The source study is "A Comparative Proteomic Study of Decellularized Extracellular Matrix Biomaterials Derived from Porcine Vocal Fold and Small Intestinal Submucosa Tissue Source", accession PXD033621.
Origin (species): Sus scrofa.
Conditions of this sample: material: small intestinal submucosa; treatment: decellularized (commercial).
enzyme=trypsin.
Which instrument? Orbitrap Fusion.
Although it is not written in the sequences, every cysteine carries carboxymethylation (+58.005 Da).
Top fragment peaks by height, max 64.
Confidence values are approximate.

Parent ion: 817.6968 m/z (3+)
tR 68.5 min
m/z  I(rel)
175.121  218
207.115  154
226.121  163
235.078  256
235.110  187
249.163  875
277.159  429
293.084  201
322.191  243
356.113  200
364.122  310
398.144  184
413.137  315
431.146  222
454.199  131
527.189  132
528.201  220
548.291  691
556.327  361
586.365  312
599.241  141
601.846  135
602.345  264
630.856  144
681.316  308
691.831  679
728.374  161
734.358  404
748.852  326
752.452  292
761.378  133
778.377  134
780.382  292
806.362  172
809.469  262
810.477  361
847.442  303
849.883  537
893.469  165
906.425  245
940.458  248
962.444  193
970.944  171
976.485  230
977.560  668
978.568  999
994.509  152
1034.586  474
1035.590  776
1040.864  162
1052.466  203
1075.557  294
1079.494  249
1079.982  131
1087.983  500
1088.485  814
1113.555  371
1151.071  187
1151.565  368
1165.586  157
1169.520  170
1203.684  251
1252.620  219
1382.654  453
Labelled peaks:
175.12,y1
322.19,y2
226.12,y3^2
548.29,y4
734.36,y6
847.44,y7
976.49,y8
1113.56,y9
1382.65,y12
691.83,y12^2
748.85,y13^2
806.36,y14^2
849.88,y15^2
906.43,y16^2
970.94,y17^2
1052.47,y18^2
1087.98,y19^2
1169.52,y20^2
277.16,b2
962.44,y17-NH3^2
249.16,a2
364.12,internal AM[+31.9898]E
398.14,internal YAM[+31.9898]
527.19,internal YAM[+31.9898]E
1088.49,y19^2 M+1
What it could be: {"IYAM[+31.9898]EISDNPGDHELGEPEFR": 0.90}
Mods: dioxidation on M4; Elemental formula: C105H155N27O39S; Bond coverage: 17 of 20; Observed mass: 2450.069 Da; Residues whose order the peaks leave open: P10-D12, G16-E17